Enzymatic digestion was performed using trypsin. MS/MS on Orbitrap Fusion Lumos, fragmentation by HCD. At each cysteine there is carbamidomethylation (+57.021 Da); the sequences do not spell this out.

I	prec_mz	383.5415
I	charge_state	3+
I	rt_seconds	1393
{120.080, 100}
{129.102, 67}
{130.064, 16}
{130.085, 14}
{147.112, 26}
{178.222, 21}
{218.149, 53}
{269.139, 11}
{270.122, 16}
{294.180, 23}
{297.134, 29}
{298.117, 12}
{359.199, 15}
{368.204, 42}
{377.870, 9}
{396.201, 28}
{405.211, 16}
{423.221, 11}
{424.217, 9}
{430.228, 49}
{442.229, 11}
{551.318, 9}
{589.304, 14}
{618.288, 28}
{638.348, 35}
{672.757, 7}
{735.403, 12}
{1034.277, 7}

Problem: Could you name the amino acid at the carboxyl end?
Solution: Lysine (K)

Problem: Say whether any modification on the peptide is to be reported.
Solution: No.

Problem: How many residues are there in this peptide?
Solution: 9 residues.

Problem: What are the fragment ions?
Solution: 147.112 (y1 +K), 294.180 (y2 +F), 423.221 (y3 +E), 551.318 (y4 +K), 638.348 (y5 +S), 735.403 (y6 +P), 368.204 (y6++), 129.102 (y1-H2O), 130.085 (y1-NH3), 405.211 (y3-H2O), 359.199 (y6-H2O++), 297.134 (b2-H2O), 298.117 (b2-NH3), 396.201 (b3-H2O), 442.229 (internal PSKE), 120.080 (Imm-F)

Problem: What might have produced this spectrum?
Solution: QWVPSKEFK - high, 99%

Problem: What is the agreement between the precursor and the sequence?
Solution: That is an error of +0.1 ppm, since the calculated m/z is 383.5415.

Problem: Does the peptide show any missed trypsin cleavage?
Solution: 1 skipped, after K6.